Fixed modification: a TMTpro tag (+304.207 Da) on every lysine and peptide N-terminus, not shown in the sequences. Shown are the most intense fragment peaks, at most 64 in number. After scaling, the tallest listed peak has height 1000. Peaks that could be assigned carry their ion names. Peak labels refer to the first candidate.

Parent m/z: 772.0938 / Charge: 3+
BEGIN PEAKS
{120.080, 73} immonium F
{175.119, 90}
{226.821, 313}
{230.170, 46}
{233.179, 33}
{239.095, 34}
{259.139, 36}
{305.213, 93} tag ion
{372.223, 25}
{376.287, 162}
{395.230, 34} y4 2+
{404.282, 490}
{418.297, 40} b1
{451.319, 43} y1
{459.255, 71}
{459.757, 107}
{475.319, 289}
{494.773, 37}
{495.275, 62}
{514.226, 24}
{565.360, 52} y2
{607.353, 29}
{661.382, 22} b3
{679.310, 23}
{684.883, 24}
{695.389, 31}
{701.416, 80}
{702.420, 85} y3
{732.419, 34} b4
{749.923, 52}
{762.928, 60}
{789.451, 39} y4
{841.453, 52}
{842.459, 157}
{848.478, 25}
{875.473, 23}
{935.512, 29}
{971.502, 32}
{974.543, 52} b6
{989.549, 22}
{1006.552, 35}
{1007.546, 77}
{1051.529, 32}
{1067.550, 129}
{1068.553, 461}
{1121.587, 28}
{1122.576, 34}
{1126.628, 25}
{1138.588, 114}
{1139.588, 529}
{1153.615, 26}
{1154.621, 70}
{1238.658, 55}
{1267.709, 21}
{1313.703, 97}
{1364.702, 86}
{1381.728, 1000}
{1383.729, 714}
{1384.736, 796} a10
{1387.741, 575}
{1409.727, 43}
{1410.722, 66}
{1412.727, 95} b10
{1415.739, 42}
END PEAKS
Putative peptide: LENAIEFYGAISHNK 0.90
Modifications: only the fixed ones | Chemical formula: C93[13C]14H166N22[15N]4O30 | Calculated monoisotopic mass: 2313.2614 Da | Error: -0.8 ppm | Observed mass: 2313.260 Da
Further peaks fit a co-eluting peptide: VAPEFSAFLTR, charge 2, m/z 771.44; its peaks: y1 175.119, b2 475.319, y5 607.353, b4 701.416, y7 841.453, b5 848.478, b6 935.512, b7 1006.552, y9 1067.550, y10 1138.588, b8 1153.615

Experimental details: The proteins were cleaved with trypsin. Instrument for these spectra: Orbitrap Fusion Lumos.